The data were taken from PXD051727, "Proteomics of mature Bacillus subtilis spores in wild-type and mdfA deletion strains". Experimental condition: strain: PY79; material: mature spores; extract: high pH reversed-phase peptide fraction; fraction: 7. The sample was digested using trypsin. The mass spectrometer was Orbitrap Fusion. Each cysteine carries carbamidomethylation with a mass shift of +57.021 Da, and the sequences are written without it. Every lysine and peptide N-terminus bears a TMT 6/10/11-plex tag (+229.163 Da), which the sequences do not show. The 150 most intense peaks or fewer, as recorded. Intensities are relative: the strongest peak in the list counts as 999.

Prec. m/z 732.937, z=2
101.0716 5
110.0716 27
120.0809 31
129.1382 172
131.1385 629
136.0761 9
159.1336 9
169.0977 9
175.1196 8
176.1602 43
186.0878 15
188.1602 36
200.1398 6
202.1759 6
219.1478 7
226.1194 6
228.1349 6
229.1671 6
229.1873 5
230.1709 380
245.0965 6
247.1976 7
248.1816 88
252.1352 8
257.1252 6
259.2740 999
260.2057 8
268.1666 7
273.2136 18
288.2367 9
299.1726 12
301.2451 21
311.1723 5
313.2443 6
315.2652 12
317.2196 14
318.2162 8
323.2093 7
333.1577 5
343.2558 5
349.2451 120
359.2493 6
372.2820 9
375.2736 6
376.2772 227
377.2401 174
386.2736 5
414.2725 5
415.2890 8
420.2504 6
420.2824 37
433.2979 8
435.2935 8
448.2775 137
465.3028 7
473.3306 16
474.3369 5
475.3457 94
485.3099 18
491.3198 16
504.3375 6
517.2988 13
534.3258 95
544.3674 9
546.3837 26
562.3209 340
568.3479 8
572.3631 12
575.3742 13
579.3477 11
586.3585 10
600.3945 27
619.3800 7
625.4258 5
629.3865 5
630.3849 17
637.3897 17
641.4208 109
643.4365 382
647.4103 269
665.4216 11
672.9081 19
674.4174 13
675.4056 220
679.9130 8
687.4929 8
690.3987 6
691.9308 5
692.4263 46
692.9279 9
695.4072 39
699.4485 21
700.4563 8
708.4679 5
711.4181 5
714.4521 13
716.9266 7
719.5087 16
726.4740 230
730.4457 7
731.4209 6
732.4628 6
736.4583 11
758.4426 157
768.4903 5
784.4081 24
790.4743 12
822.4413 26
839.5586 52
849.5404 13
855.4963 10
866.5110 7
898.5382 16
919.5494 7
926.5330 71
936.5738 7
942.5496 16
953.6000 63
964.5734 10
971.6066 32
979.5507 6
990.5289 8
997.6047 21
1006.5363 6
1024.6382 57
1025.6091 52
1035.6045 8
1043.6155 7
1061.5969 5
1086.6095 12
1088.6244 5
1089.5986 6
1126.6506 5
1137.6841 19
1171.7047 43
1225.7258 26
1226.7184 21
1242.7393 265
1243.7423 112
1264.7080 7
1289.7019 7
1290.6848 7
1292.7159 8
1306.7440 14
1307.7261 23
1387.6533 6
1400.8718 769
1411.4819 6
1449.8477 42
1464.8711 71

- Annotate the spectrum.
  376.2772 y1+ +K; 475.3457 y2+ +V; 546.3837 y3+ +A; 643.4365 y4+ +P; 790.4743 y5+ +M[+15.9949]; 377.2401 b1+ +F; 448.2775 b2+ +A; 562.3209 b3+ +N; 675.4056 b4+ +I; 822.4413 b5+ +M[+15.9949]; 990.5289 b7+ +PA; 1089.5986 b8+ +V; 359.2493 y1-NH3+; 625.4258 y4-H2O+; 726.4740 y5-CH4SO+; 839.5586 y6-CH4SO+; 953.6000 y7-CH4SO+; 1024.6382 y8-CH4SO+; 758.4426 b5-CH4SO+; 855.4963 b6-CH4SO+; 926.5330 b7-CH4SO+; 1025.6091 b8-CH4SO+; 349.2451 a1+; 420.2824 a2+; 534.3258 a3+; 647.4103 a4+; 1464.8711 prec+; 268.1666 int(PAV); 299.1726 int(ANI); 120.0809 imm(F); 230.1709 cleaved tag; 129.1382 tag reporter; 131.1385 tag reporter

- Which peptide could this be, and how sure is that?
    FANIM[+15.9949]PAVK: confident

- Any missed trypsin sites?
  Missed cleavages: none.

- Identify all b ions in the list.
  b1, b2, b3, b4, b5, b7 and b8.

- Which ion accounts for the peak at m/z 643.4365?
  m/z 643.4365 is labelled y4+, which refers to the last 4 residues (PAVK), charge 1+.

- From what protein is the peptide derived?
  Phosphoribosylformylglycinamidine synthase subunit PurQ (purQ, P12041), residues 65 to 73.